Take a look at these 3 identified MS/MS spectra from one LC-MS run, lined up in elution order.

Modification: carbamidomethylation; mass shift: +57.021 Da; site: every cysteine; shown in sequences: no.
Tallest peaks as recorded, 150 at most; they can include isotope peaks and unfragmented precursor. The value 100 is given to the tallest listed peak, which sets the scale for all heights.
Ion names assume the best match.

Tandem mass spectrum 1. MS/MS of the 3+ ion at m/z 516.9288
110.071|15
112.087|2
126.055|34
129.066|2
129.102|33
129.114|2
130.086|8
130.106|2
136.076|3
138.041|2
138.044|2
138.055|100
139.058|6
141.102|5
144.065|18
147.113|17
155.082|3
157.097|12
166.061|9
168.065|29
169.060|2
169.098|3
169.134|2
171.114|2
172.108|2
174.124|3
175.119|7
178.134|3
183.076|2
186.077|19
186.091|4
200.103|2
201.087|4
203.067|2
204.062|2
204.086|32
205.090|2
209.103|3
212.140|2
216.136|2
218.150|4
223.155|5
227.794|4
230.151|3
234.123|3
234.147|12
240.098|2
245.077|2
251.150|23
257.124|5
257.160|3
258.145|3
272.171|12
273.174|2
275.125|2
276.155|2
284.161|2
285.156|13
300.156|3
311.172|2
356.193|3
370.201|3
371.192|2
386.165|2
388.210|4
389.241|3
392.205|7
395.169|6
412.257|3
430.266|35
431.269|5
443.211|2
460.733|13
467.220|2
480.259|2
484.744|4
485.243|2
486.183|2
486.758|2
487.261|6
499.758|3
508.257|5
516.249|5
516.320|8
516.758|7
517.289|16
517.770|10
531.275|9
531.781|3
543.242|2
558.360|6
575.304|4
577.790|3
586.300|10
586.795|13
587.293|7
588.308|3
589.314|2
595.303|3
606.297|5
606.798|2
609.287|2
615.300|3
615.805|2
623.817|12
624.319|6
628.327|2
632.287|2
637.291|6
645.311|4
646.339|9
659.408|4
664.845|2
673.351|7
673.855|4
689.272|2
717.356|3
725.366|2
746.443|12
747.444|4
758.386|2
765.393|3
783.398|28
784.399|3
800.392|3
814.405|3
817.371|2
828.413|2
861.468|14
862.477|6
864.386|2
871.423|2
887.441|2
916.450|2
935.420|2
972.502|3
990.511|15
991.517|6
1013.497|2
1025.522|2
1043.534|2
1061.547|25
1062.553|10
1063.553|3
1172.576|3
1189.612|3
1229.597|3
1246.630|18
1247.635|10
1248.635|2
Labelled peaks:
138.055  ox HexNAc fragment
430.266  y4
129.102  a2
204.086  ox HexNAc
168.065  ox HexNAc-2H2O
1061.547  y10
186.077  ox HexNAc-H2O
144.065  ox HexNAc fragment
1246.630  y12
147.113  y1
990.511  y9
861.468  y8
586.795  y11-NH3++
285.156  b3
746.443  y7
234.147  y2
157.097  b2
623.817  y12++
1247.635  y12 iso1
1062.553  y10 iso1
586.300  y11-H2O++
531.275  y10++
130.086  y1-NH3
673.351  Y0++
587.293  y11-NH3++ iso1
624.319  y12++ iso1
862.477  y8 iso1
558.360  y5
991.517  y9 iso1
139.058  ox HexNAc fragment iso1
431.269  y4 iso1
257.124  int GQA
747.444  y7 iso1
673.855  Y0++ iso1
659.408  y6
201.087  int AE
356.193  b4
1172.576  y11-NH3
1189.612  y11
257.160  a3
972.502  y9-H2O
1063.553  y10 iso2
615.300  y12-NH3++
412.257  y4-H2O
595.303  y11++
1229.597  y12-NH3
230.151  int TK
531.781  y10++ iso1
200.103  int QA
615.805  y12-NH3++ iso1
172.108  int QA-CO
216.136  y2-H2O
284.161  int PVS
1013.497  b10
1043.534  y10-H2O
212.140  int TK-H2O
386.165  int GQAE
130.106  a2 iso1
205.090  ox HexNAc iso1
203.067  int DS
1248.635  y12 iso2
183.076  int AE-H2O
245.077  int ED
Possible identities:
  VGQAEDSTKPVSK with O-linked sugar of composition HexNAc1 (+203.079 Da); the site is not settled (prob. 0.90)

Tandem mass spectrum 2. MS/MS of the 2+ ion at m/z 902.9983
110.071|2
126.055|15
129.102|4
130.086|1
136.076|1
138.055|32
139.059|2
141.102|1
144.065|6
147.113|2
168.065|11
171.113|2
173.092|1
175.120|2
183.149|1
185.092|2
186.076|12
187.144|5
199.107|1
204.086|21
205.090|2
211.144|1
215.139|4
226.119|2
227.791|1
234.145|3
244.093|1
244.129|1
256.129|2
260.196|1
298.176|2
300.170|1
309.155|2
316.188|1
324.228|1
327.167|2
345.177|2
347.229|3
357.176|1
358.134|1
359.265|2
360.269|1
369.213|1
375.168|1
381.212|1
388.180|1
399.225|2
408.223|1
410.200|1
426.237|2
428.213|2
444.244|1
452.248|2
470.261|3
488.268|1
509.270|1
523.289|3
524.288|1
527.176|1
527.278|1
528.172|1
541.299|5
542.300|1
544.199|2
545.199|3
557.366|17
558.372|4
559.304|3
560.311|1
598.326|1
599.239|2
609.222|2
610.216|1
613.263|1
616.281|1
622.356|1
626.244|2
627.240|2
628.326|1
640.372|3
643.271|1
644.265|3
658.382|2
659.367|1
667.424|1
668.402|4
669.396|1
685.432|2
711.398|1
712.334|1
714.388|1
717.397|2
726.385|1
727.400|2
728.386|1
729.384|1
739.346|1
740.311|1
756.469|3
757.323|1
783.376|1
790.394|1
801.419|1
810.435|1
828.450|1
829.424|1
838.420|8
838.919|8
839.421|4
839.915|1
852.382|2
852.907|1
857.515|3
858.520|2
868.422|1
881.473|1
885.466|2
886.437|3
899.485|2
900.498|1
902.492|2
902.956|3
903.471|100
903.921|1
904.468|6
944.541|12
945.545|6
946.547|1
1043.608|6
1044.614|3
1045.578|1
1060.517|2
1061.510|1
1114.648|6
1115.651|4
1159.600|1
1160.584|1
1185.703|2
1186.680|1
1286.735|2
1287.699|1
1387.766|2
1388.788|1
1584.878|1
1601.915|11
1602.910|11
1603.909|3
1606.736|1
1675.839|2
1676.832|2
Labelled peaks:
138.055  ox HexNAc fragment
204.086  ox HexNAc
557.366  y5
944.541  y9
186.076  ox HexNAc-H2O
1601.915  Y0
1602.910  Y0 iso1
168.065  ox HexNAc-2H2O
1043.608  y10
144.065  ox HexNAc fragment
1114.648  y11
945.545  y9 iso1
187.144  a2
541.299  b6-H2O
215.139  b2
558.372  y5 iso1
129.102  y1-H2O
1115.651  y11 iso1
668.402  y6-NH3
347.229  y3
857.515  y8
1044.614  y10 iso1
1603.909  Y0 iso2
559.304  b6
470.261  b5-H2O
640.372  b7-H2O
234.145  y2
756.469  y7
147.113  y1
1185.703  y12
685.432  y6
658.382  b7
399.225  b4-H2O
171.113  int AV
226.119  int QP
205.090  ox HexNAc iso1
727.400  b8-H2O
899.485  b10-H2O
139.059  ox HexNAc fragment iso1
298.176  b3-H2O
1286.735  y13
1387.766  y14
345.177  int TTAA
858.520  y8 iso1
244.129  int TAA
316.188  b3
211.144  int PI
667.424  y6-H2O
324.228  int PIL
130.086  y1-NH3
946.547  y9 iso2
828.450  b9-H2O
183.149  int PI-CO
542.300  b6-H2O iso1
388.180  int STAQ
173.092  int TA
560.311  b6 iso1
Possible identities:
  TLTTAAVSTAQPILSK with O-linked sugar of composition HexNAc1 (+203.079 Da); the site is not settled (prob. 0.90)

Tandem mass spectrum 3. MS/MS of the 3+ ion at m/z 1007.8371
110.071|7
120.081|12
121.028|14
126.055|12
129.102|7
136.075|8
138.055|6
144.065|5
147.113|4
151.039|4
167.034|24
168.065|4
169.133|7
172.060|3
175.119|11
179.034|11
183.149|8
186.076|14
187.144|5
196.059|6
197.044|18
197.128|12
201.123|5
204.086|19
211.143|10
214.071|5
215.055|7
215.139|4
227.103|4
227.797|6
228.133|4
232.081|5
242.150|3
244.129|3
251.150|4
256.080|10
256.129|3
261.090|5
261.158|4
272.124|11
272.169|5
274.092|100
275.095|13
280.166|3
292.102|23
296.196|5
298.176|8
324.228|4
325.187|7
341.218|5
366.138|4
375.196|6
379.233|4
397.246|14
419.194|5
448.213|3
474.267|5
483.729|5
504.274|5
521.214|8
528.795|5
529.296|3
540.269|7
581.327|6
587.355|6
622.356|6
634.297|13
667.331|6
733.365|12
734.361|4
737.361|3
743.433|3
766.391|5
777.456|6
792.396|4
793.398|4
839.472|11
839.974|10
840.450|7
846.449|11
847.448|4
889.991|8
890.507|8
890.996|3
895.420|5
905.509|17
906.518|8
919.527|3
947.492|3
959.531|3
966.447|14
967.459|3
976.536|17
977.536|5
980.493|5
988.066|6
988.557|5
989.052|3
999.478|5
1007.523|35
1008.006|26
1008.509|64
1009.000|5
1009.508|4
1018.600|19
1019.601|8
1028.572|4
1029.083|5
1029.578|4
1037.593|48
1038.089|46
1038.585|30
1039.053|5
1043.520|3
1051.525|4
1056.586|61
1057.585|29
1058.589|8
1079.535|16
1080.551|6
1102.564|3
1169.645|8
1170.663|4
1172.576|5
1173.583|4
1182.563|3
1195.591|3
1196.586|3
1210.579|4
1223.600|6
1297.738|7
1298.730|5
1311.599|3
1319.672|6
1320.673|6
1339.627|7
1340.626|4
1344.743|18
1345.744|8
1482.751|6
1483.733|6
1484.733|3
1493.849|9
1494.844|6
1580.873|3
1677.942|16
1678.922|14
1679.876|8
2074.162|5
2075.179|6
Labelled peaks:
274.092  ox NeuAc-H2O
1056.586  y9
1037.593  Y0++
1038.089  Y0++ iso1
1038.585  Y0++ iso2
1057.585  y9 iso1
292.102  ox NeuAc
1018.600  b10
204.086  ox HexNAc
905.509  b9
1677.942  y15
397.246  b4
186.076  ox HexNAc-H2O
634.297  y5
275.095  ox NeuAc-H2O iso1
197.128  b2
733.365  y6
846.449  y7
175.119  y1
839.472  y15++
211.143  int IP
839.974  y15++ iso1
1493.849  y13
183.149  int IP-CO
1019.601  b10 iso1
889.991  y16++
298.176  int PVT
1058.589  y9 iso2
521.214  y4
906.518  b9 iso1
1297.738  y11
325.187  int PVQ
169.133  a2
581.327  b6
1494.844  y13 iso1
138.055  ox HexNAc fragment
988.066  y18++
777.456  b8
2075.179  Y0 iso1
622.356  int PSPVQI
341.218  int VQI
144.065  ox HexNAc fragment
2074.162  Y0
1298.730  y11 iso1
528.795  y9++
201.123  int VT
296.196  b3
168.065  ox HexNAc-2H2O
379.233  b4-H2O
324.228  int IPI
228.133  int VQ
847.448  y7 iso1
366.138  ox HexHexNAc
529.296  y9++ iso1
242.150  int QI
280.166  int PVT-H2O
Possible identities:
  VPVTPSPVQIPILVIACDR plus O-linked sugar of composition HexNAc1Hex1NeuAc2 (+947.323 Da), site not determined (prob. 0.90)

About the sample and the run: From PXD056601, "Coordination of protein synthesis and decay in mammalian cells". The origin of the sample is Mus musculus. The protein sample was treated with trypsin for digestion. Acquisition: HCD on Orbitrap Exploris 480.